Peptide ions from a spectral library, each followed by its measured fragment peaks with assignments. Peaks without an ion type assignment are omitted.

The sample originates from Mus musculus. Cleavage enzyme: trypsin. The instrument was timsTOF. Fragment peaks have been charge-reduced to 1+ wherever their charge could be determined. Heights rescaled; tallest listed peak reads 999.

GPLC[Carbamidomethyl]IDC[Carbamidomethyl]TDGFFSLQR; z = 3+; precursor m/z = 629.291
133.0432 = 89 <imm C(cam)>
155.0816 = 190 <b2>
173.1287 = 147 <int(SL-CO)>
175.1191 = 322 <y1>
183.1127 = 63 <int(SL-H2O)>
183.1491 = 88 <int(PL-CO)>
201.1234 = 214 <int(SL)>
207.1127 = 77 <int(FS-CO)>
211.1436 = 57 <int(PL)>
229.1179 = 76 <int(ID)>
235.1069 = 78 <int(FS)>
242.1505 = 71 <int(LQ)>
246.1274 = 66 <int(LC[Carbamidomethyl]-CO)>
268.1661 = 100 <b3>
274.1234 = 68 <int(LC[Carbamidomethyl])>
286.1484 = 119 <y2-NH3>
303.1776 = 155 <y2>
389.1488 = 79 <int(C[Carbamidomethyl]ID)>
400.1992 = 59 <a4>
416.2624 = 188 <y3>
428.1965 = 130 <b4>
503.2939 = 850 <y4>
513.2869 = 77 <a5>
541.2847 = 114 <b5>
599.2884 = 46 <int(PLC[Carbamidomethyl]ID)>
650.3622 = 999 <y5>
656.3074 = 90 <b6>
797.4325 = 130 <y6>
854.4521 = 292 <y7>
969.4769 = 124 <y8>
Reliability: 99%

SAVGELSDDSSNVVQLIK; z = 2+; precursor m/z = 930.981
129.1023 = 286 <y1-H2O>
130.0864 = 127 <y1-NH3>
131.0815 = 113 <a2>
143.1178 = 117 <int(AV-CO)>
147.1127 = 212 <y1>
157.0973 = 97 <int(VG)>
159.0758 = 261 <b2>
171.1124 = 62 <int(AV)>
187.0713 = 182 <int(GE)>
199.1803 = 120 <int(LI-CO)>
201.1230 = 103 <int(LS)>
215.1388 = 105 <int(EL-CO)>
227.1749 = 165 <int(LI)>
228.1338 = 89 <int(VQ)>
240.1335 = 110 <b3-H2O>
242.1498 = 89 <int(QL)>
243.1326 = 105 <int(EL)>
258.1447 = 222 <b3>
260.1967 = 162 <y2>
286.1391 = 281 <int(VGE)>
297.1551 = 107 <b4-H2O>
300.1547 = 175 <int(GEL)>
315.1656 = 116 <b4>
373.2801 = 151 <y3>
387.1870 = 61 <int(GELS)>
416.2146 = 82 <a5>
426.1972 = 163 <b5-H2O>
444.2085 = 228 <b5>
484.3147 = 83 <y4-NH3>
501.3392 = 290 <y4>
539.2836 = 88 <b6-H2O>
557.2952 = 64 <b6>
600.4064 = 242 <y5>
900.5569 = 96 <y8>
987.5886 = 168 <y9>
1102.6091 = 206 <y10>
1217.6365 = 389 <y11>
1304.6693 = 999 <y12>
1417.7539 = 311 <y13>
1603.8116 = 282 <y15>
Reliability: 99%

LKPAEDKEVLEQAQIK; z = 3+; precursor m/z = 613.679
129.1024 = 999 <y1-H2O>
130.0863 = 91 <y1-NH3>
147.1128 = 214 <y1>
242.1862 = 92 <b2>
260.1970 = 54 <y2>
298.1394 = 55 <int(PAE)>
413.1669 = 70 <int(PAED)>
541.2631 = 52 <int(PAEDK)>
587.3539 = 41 <y5>
716.3941 = 85 <y6>
829.4788 = 105 <y7>
928.5465 = 71 <y8>
1057.5928 = 68 <y9>
1429.7550 = 45 <y12>
1500.7887 = 60 <y13>
1579.8300 = 51 <b14>
1597.8434 = 655 <y14>
Reliability: 99%

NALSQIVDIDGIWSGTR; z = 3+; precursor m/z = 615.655
158.0920 = 162 <a2>
159.0912 = 297 <imm W>
173.1282 = 33 <int(LS-CO)>
175.1185 = 142 <y1>
186.0868 = 132 <b2>
201.1228 = 195 <int(LS)>
215.1018 = 71 <int(VD)>
216.0972 = 115 <int(SQ)>
229.1176 = 125 <int(DI)>
271.1757 = 40 <a3>
282.1436 = 42 <b3-NH3>
286.1381 = 56 <int(IDG)>
299.1713 = 255 <b3>
311.1703 = 41 <int(LSQ-H2O)>
328.1859 = 34 <int(IVD)>
329.1811 = 124 <int(LSQ)>
333.1870 = 172 <y3>
344.1433 = 34 <int(DID)>
386.2034 = 59 <b4>
420.2190 = 400 <y4>
443.2122 = 33 <int(VDID)>
496.2488 = 69 <b5-H2O>
514.2602 = 142 <b5>
589.2714 = 149 <y5-NH3>
599.3511 = 33 <a6>
606.2980 = 999 <y5>
627.3447 = 182 <b6>
719.3806 = 58 <y6>
776.4030 = 420 <y7>
841.4385 = 92 <b8>
891.4294 = 384 <y8>
1004.5172 = 78 <y9>
1101.5239 = 56 <y10-H2O>
1119.5388 = 209 <y10>
1218.6075 = 70 <y11>
Reliability: 99%